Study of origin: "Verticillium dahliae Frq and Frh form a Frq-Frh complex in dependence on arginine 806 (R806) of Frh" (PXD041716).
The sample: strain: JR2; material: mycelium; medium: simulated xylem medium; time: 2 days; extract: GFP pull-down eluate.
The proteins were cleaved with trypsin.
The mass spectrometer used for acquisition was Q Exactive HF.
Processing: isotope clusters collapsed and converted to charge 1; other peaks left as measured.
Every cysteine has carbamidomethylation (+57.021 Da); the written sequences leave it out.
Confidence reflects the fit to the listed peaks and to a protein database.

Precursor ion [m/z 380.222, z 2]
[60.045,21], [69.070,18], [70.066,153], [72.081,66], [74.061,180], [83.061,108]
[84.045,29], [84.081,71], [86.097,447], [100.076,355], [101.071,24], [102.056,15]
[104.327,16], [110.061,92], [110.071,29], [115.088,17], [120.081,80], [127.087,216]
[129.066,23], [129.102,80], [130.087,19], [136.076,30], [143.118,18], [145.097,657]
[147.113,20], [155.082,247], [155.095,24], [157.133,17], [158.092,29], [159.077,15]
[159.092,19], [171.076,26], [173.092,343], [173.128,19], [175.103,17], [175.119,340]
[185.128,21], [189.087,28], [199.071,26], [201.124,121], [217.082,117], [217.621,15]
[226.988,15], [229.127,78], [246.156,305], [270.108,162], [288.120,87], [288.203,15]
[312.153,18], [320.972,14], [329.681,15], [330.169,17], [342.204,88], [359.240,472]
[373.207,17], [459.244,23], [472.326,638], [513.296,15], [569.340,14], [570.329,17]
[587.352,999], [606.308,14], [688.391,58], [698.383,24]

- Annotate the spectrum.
  y1 (175.119); y2 (246.156); y3 (359.240); y4 (472.326); y5 (587.352); b2 (173.092); b3 (288.120); y1-NH3 (158.092); y2-NH3 (229.127); y5-H2O (569.340); y5-NH3 (570.329); b2-H2O (155.082); b3-H2O (270.108); a2 (145.097); int. LA-CO (157.133); int. LA (185.128); int. TD-CO (189.087); int. TD-H2O (199.071); int. TD (217.082); int. TDL-H2O (312.153); int. TDL (330.169); int. DLL (342.204); imm(T) (74.061); imm(L/I) (86.097)

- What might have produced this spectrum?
  ATDLLAR 0.99

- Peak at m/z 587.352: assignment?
  m/z 587.352 = y5; the last 5 residues (DLLAR), charge 1+.

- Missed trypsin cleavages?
  None present.

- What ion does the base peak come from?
  mz=587.352; ion=y5; description=the last 5 residues (DLLAR), charge 1+

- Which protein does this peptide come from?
  Cytochrome P450 (BJF96_g3253, A0AA44WM25), residues 89 to 95; it is shared, with other genes numbering 2.